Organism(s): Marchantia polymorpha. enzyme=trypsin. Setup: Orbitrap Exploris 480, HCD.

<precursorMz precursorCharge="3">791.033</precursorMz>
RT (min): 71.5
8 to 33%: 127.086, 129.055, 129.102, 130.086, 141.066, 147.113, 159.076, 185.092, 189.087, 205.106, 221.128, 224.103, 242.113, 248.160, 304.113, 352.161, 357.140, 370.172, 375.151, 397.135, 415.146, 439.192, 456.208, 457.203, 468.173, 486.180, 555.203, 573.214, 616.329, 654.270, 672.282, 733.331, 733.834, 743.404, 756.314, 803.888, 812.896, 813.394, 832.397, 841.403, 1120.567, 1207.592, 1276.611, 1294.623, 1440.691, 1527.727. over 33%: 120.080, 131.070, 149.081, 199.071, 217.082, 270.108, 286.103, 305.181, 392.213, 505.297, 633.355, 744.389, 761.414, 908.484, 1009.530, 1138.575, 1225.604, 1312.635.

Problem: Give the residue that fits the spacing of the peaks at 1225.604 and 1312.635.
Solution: A difference of 87.031 is observed; it matches serine (S), residue mass 87.032.

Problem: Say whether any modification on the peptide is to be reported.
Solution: No modifications to list.

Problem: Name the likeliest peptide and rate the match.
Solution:
* ASESESVGPSGASSETFQQLSGTK [almost certain, 99%]

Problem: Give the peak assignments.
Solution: y1 147.113 | y2 248.160 | y3 305.181 | y4 392.213 | y5 505.297 | y6 633.355 | y7 761.414 | y8 908.484 | y9 1009.530 | y10 1138.575 | y11 1225.604 | y12 1312.635 | y14 1440.691 | y15 1527.727 | y16++ 812.896 | y17++ 841.403 | b2 159.076 | b4 375.151 | y1-H2O 129.102 | y1-NH3 130.086 | y6-NH3 616.329 | y7-H2O 743.404 | y7-NH3 744.389 | y10-H2O 1120.567 | y11-H2O 1207.592 | y12-H2O 1294.623 | y16-H2O++ 803.888 | y17-H2O++ 832.397 | b2-H2O 141.066 | b3-H2O 270.108 | b4-H2O 357.140 | b5-H2O 486.180 | b6-H2O 573.214 | b7-H2O 672.282 | internal PS 185.092 | internal SE-CO 189.087 | internal SE-H2O 199.071 | internal SE 217.082 | internal GPS-H2O 224.103 | internal GPS 242.113 | internal SES-H2O 286.103 | internal SES 304.113 | imm F 120.080 | y16++ 13C 813.394